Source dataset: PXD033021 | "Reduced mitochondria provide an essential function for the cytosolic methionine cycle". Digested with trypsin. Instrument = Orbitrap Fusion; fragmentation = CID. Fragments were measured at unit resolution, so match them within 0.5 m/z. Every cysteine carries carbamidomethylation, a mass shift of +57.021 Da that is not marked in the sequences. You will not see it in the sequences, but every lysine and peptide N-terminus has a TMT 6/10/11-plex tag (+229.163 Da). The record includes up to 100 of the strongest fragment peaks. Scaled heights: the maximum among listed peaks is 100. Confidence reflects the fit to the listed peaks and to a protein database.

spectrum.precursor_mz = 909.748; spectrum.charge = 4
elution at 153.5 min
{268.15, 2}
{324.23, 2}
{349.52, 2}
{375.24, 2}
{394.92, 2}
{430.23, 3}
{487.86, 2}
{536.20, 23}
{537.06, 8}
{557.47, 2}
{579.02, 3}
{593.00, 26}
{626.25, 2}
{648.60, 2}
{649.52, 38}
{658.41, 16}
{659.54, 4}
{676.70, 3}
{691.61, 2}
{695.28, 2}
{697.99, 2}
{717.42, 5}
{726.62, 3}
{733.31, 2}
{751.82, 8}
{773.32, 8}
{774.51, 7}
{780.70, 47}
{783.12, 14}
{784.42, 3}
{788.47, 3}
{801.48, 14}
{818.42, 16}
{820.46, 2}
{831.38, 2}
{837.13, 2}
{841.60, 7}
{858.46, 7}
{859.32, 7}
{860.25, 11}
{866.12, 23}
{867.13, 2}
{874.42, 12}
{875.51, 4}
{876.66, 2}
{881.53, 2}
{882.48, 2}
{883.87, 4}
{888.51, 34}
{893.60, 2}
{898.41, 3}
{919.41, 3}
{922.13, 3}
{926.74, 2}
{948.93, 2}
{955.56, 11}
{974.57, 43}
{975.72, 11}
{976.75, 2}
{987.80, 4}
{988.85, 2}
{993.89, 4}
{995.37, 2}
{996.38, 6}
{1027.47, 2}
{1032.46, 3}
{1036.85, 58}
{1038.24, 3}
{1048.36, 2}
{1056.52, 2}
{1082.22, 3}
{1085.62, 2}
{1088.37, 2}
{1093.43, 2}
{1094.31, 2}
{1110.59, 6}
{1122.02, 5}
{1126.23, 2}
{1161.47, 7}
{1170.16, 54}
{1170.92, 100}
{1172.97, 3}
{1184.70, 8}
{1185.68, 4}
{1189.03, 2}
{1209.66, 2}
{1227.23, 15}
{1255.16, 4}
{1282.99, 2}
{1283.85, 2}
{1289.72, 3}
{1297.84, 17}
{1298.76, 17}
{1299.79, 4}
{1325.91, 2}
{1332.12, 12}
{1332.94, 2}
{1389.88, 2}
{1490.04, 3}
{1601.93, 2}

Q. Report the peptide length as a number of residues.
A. Residue count: 32.

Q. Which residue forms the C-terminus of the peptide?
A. Residue: arginine (R).

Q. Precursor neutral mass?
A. Subtract 1.00728 from the m/z and multiply the result by 4: 3634.963 Da.

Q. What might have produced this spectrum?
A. ITLCAADPILPGLPYNRPALSDALTDPSVLSR [confident]

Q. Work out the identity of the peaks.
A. {"y_6": 658.41, "y_7": 773.32, "y_8": 874.42, "y_19++": 1036.85, "y_22++": 1170.16, "y_22+++": 780.70, "y_23+++": 818.42, "y_25++": 1332.12, "y_25+++": 888.51, "b_3": 557.47, "b_4": 717.42, "b_5": 788.47, "b_7": 974.57, "b_8++": 536.20, "b_9": 1184.70, "b_9++": 593.00, "b_10": 1297.84, "b_10++": 649.52, "b_13++": 783.12, "b_17++": 1048.36, "b_22++": 1289.72, "b_26++": 1490.04, "y_6 isotope": 659.54, "y_8 isotope": 875.51, "b_7 isotope": 975.72, "b_9 isotope": 1185.68, "b_10 isotope": 1298.76}

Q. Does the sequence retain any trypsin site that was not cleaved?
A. None present.

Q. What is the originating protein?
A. Flavo-diiron protein FprA1 (PAPYR_9608, A0ABQ8UF57), residues 952 to 983.

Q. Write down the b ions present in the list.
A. b3, b4, b5, b7, b8, b9, b10, b13, b17, b22 and b26.

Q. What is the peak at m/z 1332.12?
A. m/z 1332.12 = y_25++; the last 25 residues (PILPGLPYNRPALSDALTDPSVLSR), charge 2+.